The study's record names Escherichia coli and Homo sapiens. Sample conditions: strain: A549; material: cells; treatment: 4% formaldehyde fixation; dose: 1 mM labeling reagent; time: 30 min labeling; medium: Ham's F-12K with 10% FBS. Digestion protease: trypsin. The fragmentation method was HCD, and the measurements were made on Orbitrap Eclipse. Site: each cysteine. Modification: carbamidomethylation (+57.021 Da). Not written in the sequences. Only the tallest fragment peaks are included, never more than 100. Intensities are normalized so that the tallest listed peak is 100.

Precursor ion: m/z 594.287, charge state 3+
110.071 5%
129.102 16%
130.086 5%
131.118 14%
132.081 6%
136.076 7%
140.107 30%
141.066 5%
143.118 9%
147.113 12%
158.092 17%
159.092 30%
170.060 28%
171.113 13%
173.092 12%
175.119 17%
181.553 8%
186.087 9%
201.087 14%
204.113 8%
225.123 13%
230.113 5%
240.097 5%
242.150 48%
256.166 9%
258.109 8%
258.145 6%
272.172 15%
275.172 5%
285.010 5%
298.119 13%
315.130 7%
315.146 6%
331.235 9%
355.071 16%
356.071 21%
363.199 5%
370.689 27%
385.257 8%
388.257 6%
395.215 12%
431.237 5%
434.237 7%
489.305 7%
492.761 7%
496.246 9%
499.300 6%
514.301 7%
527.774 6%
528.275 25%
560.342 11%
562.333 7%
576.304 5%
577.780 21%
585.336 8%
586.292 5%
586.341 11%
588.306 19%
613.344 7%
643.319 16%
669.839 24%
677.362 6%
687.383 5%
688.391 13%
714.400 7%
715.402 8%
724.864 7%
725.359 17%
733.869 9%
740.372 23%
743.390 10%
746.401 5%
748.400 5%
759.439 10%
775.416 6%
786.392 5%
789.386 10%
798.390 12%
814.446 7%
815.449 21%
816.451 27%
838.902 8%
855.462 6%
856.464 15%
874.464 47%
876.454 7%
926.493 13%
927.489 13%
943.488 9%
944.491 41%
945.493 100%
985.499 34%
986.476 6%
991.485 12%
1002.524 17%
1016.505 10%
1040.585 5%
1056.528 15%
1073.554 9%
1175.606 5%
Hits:
#1 NAEQYK(+56.03)DQADKASTR - 0.90
Modified residues: propionylation on K6
Calculated monoisotopic mass: 1779.8388 Da
Share of listed intensity explained: 17%
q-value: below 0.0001
Source protein: Myosin-9 (MYH9, P35579)
Protein's organism: Homo sapiens
Neutral mass: 1779.839 Da
Peaks accounted for: 136.076: Y immonium, 158.092: a2, 175.119: y1, 186.087: b2, 315.130: b3, 363.199: y3, 434.237: y4, 496.246: y9++, 562.333: y5, 588.306: y10++, 669.839: y11++, 677.362: y6, 724.864: y12-H2O++, 725.359: y12-NH3++, 733.869: y12++, 748.400: y7, 789.386: y13-H2O++, 798.390: y13++, 876.454: y8, 991.485: y9, 1175.606: y10